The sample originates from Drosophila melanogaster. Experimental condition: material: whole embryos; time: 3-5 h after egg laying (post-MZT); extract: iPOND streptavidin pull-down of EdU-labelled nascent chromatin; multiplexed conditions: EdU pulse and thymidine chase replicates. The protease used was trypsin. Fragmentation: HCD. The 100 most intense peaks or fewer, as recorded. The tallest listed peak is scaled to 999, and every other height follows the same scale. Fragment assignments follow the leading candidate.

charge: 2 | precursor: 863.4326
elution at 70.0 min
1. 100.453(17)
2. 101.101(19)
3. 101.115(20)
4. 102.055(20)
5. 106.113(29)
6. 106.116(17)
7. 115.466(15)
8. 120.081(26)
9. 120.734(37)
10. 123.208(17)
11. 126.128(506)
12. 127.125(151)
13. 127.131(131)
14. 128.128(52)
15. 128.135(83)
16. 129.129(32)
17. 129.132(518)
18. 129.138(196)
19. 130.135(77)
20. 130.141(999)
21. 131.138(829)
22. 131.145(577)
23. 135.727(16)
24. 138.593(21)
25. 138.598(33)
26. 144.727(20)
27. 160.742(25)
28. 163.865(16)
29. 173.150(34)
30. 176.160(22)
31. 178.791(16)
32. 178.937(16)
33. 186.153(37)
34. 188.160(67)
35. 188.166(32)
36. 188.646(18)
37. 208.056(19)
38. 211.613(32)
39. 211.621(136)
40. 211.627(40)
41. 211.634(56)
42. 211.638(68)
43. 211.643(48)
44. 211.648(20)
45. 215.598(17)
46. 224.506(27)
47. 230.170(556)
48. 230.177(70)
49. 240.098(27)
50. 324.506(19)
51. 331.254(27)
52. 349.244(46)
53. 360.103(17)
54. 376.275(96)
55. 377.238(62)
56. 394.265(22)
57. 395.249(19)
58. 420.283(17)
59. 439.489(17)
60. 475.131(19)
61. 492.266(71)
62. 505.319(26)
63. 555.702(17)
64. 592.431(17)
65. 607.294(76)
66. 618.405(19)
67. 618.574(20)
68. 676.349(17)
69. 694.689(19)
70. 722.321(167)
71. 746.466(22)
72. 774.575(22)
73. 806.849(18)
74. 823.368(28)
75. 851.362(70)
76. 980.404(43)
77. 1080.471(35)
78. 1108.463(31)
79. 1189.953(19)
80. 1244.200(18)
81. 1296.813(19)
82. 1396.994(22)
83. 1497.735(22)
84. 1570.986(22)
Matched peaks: 130.141: tag reporter | 131.138: tag reporter | 131.145: tag reporter | 230.170: whole tag | 129.132: tag reporter | 126.128: tag reporter | 129.138: tag reporter | 722.321: b4 | 127.125: tag reporter | 127.131: tag reporter | 376.275: y1 | 128.135: tag reporter | 130.135: tag reporter | 607.294: b3 | 492.266: b2 | 851.362: b5 | 377.238: b1 | 128.128: tag reporter | 349.244: a1 | 980.404: b6 | 1080.471: a7 | 129.129: tag reporter | 1108.463: b7 | 823.368: a5 | 120.081: imm. F | 505.319: y2 | 746.466: y4 | 102.055: imm. E | 475.131: internal DDDE | 618.405: y3 | 360.103: internal DDE
Assignment: (tmt)-FDDDEEQLEK(tmt), high
Calculated mass: 1724.8511 Da
Error: -0.2 ppm
Share of listed intensity explained: 79%
Bonds covered: 9 of 9
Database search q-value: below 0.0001
Precursor neutral mass: 1724.851 Da